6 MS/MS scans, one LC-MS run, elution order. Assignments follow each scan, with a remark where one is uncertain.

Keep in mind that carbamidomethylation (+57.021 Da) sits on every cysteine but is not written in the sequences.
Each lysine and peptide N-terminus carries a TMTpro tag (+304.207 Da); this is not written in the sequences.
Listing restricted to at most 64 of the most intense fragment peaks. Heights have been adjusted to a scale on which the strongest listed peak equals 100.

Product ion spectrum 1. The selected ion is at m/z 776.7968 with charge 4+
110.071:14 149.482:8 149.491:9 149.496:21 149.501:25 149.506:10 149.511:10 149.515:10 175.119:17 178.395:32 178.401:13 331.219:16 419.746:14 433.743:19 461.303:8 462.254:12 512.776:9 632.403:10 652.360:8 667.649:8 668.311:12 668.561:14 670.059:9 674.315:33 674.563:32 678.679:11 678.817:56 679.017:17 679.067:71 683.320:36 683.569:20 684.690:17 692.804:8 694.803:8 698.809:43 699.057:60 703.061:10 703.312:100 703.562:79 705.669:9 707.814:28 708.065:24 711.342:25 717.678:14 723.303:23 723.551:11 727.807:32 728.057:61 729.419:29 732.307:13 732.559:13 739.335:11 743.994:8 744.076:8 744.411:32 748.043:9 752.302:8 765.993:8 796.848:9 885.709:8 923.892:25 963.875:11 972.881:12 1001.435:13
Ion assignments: imm(H) = 110.071 | y1 = 175.119 | y2 = 331.219 | b6^2 = 433.743 | b2 = 461.303 | b7^2 = 462.254 | b8^2 = 512.776 | b5 = 729.419 | precursor-H3PO4^4 = 752.302
Proposed peptide: VGPGNHGTEGS[Phospho]GGERHS[Phospho]DT[Phospho]DS[Phospho]DRR, probability 0.40 / VGPGNHGT[Phospho]EGS[Phospho]GGERHS[Phospho]DTDS[Phospho]DRR, probability 0.05 / VGPGNHGT[Phospho]EGSGGERHS[Phospho]DT[Phospho]DS[Phospho]DRR, probability 0.05
Neutral mass: 3103.158 Da

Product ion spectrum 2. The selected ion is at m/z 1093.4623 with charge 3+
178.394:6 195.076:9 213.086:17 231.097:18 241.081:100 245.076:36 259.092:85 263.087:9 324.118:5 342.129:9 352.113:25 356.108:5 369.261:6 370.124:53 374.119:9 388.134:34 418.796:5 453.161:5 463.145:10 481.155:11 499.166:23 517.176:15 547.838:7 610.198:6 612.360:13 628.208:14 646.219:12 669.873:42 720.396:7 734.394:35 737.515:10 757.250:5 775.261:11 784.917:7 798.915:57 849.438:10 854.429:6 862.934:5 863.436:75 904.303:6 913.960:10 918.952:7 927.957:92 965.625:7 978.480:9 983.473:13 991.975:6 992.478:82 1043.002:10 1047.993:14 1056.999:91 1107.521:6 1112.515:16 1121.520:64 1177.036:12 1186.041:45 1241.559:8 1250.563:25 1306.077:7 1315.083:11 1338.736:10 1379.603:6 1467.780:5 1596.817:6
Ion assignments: internal EE-CO = 231.097 | internal EE-H2O = 241.081 | y2-H2O = 245.076 | internal EE = 259.092 | y2 = 263.087 | b1^2 = 369.261 | internal EEE-H2O = 370.124 | y3-H2O = 374.119 | internal EEE = 388.134 | b2^2 = 418.796 | internal EEEE = 517.176 | b4^2 = 547.838 | b5^2 = 612.360 | b6^2 = 669.873 | b7^2 = 734.394 | b1 = 737.515 | b8^2 = 798.915 | b9-H2O^2 = 854.429 | b9^2 = 863.436 | b10-H2O^2 = 918.952 | b10^2 = 927.957 | b3 = 965.625 | b11-H2O^2 = 983.473 | b11^2 = 992.478 | b12-H2O^2 = 1047.993 | b12^2 = 1056.999 | b13-H2O^2 = 1112.515 | b13^2 = 1121.520 | b14-H2O^2 = 1177.036 | b14^2 = 1186.041 | b15-H2O^2 = 1241.559 | b15^2 = 1250.563 | b16-H2O^2 = 1306.077 | b16^2 = 1315.083 | b6 = 1338.736 | b17^2 = 1379.603 | b7 = 1467.780 | b8 = 1596.817
Proposed peptide: KVEEEDEEEEEEEEEEEEEED, probability 0.99
Precursor mass error: -0.3 ppm; Matched intensity: 82%; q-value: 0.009; Neutral mass: 3277.365 Da; Specificity: one end was not made by the enzyme; Residues whose order the peaks leave open: E20-D21

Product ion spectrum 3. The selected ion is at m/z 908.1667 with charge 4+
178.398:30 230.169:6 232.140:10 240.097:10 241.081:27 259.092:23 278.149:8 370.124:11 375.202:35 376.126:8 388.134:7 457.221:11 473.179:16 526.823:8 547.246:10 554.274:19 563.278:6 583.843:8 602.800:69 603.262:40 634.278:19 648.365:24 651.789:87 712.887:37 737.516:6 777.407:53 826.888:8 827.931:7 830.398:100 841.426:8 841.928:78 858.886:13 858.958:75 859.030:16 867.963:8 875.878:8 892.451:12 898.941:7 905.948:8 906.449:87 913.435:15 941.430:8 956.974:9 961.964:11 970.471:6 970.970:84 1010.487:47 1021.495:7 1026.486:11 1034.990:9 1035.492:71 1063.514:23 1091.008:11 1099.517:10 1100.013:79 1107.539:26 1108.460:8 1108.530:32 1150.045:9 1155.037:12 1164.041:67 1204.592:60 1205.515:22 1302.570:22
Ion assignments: y2 = 232.140 | internal EE-H2O = 241.081 | internal EE = 259.092 | internal EEE-H2O = 370.124 | internal PPT[Phospho] = 376.126 | internal EEE = 388.134 | y9-H3PO4^2 = 457.221 | internal PPPT[Phospho] = 473.179 | b3^2 = 526.823 | y5 = 547.246 | y11-H3PO4^2 = 554.274 | b4^2 = 583.843 | y12-H3PO4^2 = 602.800 | y11^2 = 603.262 | y6 = 634.278 | b5^2 = 648.365 | y12^2 = 651.789 | b6^2 = 712.887 | b1 = 737.516 | b7^2 = 777.407 | y8 = 830.398 | b8^2 = 841.928 | b9^2 = 906.449 | y9-H3PO4 = 913.435 | b10-H2O^2 = 961.964 | b10^2 = 970.970 | y10-H3PO4 = 1010.487 | b11-H2O^2 = 1026.486 | b11^2 = 1035.492 | b12-H2O^2 = 1091.008 | b12^2 = 1100.013 | y11-H3PO4 = 1107.539 | y10 = 1108.460 | b13-H2O^2 = 1155.037 | b13^2 = 1164.041 | y12-H3PO4 = 1204.592 | y11 = 1205.515 | y12 = 1302.570
Proposed peptide: KWENEEEEEEEEQPPPT[Phospho]PVSGEEGR selected as M+1, probability 0.99
Matched intensity: 77%; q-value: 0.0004; Neutral mass: 3628.638 Da (M+1 peak); Residues whose order the peaks leave open: W2-E3, P16-T17, P18-V19, G21-E23, G24-R25

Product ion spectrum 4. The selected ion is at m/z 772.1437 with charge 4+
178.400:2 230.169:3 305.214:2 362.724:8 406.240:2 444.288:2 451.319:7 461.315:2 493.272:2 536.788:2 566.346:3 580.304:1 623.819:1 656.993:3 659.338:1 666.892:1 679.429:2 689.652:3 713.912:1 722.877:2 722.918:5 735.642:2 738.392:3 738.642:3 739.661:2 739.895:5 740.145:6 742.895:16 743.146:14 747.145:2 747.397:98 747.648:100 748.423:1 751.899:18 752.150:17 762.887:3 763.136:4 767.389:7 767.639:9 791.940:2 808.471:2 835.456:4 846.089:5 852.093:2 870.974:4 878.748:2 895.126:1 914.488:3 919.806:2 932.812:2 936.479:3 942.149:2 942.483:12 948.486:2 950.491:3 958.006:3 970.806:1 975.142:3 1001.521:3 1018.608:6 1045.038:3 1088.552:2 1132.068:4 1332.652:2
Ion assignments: tag ion = 305.214 | b4-H3PO4^2 = 362.724 | b5-H3PO4^2 = 406.240 | y1 = 451.319 | b1 = 461.315 | b7-H3PO4^2 = 493.272 | b8-H3PO4^2 = 536.788 | y2 = 566.346 | b9-H3PO4^2 = 580.304 | b10-H3PO4^2 = 623.819 | b11-H3PO4^2 = 659.338 | y9^2 = 666.892 | y3 = 679.429 | b17^3 = 689.652 | precursor-H3PO4^4 = 747.397 | precursor-H3PO4^4 iso1 = 747.648 | y10^2 = 748.423 | precursor-H2O^4 = 767.389 | precursor-NH3^4 = 767.639 | y11^2 = 791.940 | y4 = 808.471 | y12^2 = 835.456 | y13^2 = 870.974 | b22^3 = 878.748 | y14^2 = 914.488 | y15^2 = 958.006 | y16^2 = 1001.521 | y6 = 1018.608 | y17^2 = 1045.038 | y18^2 = 1088.552 | y19^2 = 1132.068
Proposed peptide: RPPS[Phospho]SSSSSSASSYTGRPIELDK selected as M+1, probability 0.95
Matched intensity: 66%; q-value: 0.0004; Neutral mass: 3084.546 Da (M+1 peak); Residues whose order the peaks leave open: P2-S4, T15-R17, P18-I19

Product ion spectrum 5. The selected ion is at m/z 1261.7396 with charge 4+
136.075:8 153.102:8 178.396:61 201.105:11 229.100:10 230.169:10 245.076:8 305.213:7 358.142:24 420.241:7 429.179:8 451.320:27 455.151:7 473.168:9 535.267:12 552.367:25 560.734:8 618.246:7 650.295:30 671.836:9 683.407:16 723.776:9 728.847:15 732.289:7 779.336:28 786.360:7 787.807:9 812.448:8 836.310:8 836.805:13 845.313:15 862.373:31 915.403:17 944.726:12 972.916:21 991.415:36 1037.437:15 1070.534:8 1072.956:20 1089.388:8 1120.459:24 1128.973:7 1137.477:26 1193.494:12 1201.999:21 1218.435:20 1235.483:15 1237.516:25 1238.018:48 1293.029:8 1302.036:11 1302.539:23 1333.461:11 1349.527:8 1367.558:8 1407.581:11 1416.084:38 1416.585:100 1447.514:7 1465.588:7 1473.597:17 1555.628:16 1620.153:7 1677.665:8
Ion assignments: imm(Y) = 136.075 | internal PM-CO = 201.105 | internal PM = 229.100 | internal DE = 245.076 | tag ion = 305.213 | internal PME = 358.142 | b1 = 420.241 | internal PMEA = 429.179 | y1 = 451.320 | internal DPME = 473.168 | b2 = 535.267 | y2 = 552.367 | b3 = 650.295 | y3 = 683.407 | y9^2 = 728.847 | b4 = 779.336 | y10^2 = 786.360 | y4 = 812.448 | b5-H3PO4 = 862.373 | y12^2 = 915.403 | y13^2 = 972.916 | b6-H3PO4 = 991.415 | y14^2 = 1037.437 | y6 = 1070.534 | y15^2 = 1072.956 | b6 = 1089.388 | b7-H3PO4 = 1120.459 | y16-NH3^2 = 1128.973 | y16^2 = 1137.477 | y17-NH3^2 = 1193.494 | y17^2 = 1201.999 | b7 = 1218.435 | b8-H3PO4 = 1235.483 | y18^2 = 1237.516 | y18^2 iso1 = 1238.018 | y19-H2O^2 = 1293.029 | y19^2 = 1302.036 | y19^2 iso1 = 1302.539 | b8 = 1333.461 | b9-H3PO4 = 1349.527 | y20^2 = 1367.558 | y21-NH3^2 = 1407.581 | y21^2 = 1416.084 | y21^2 iso1 = 1416.585 | b9 = 1447.514 | y22^2 = 1473.597
Proposed peptide: DDDET[Phospho]EEDNNQDEYDPMEAEEAEDEEDDRDEEEMTK selected as M+2, probability 0.98
Matched intensity: 79%; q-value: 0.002; Neutral mass: 5042.929 Da (M+2 peak); Residues whose order the peaks leave open: T5-E6, N10-Y14, D28-D30

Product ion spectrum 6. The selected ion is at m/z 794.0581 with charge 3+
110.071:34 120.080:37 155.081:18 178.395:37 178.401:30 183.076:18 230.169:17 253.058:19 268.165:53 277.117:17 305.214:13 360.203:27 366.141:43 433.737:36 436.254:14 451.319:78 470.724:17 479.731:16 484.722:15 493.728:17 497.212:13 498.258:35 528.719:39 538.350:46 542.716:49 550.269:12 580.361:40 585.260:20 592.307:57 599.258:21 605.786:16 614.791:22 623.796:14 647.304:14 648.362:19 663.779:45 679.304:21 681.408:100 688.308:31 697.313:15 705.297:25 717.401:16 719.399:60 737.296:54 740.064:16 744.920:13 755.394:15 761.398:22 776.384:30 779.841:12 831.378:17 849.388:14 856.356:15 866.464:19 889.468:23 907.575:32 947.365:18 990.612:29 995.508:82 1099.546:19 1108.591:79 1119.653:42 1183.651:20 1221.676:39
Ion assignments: imm(H) = 110.071 | tag ion = 305.214 | b1 = 436.254 | y1 = 451.319 | b6-H3PO4^2 = 493.728 | b6^2 = 542.716 | b7-H3PO4^2 = 550.269 | y2 = 580.361 | b3-H3PO4 = 592.307 | b7^2 = 599.258 | b8-H3PO4^2 = 614.791 | b8^2 = 663.779 | y3 = 681.408 | b9-H3PO4^2 = 688.308 | y9^2 = 717.401 | b9^2 = 737.296 | precursor-H3PO4^3 = 761.398 | b5-H3PO4 = 849.388 | y5 = 907.575 | b5 = 947.365 | y6-CH4SO = 990.612 | y7-CH4SO = 1119.653 | y7 = 1183.651
Proposed peptide: MSS[Phospho]PCHIEM[Oxidation]ILTEK, probability 0.75 / MS[Phospho]SPCHIEM[Oxidation]ILTEK, probability 0.25
Neutral mass: 2379.152 Da

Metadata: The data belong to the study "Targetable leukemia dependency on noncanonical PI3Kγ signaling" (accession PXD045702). Taxonomy: Homo sapiens. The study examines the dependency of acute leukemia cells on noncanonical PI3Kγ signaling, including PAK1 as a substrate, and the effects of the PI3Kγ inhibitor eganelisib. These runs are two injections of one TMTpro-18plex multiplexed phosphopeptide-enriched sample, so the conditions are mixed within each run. Conditions of this sample: extract: phosphopeptide enrichment (Fe-NTA). Enzyme used for proteolysis: trypsin. How were the spectra acquired? On Orbitrap Fusion Lumos, using HCD.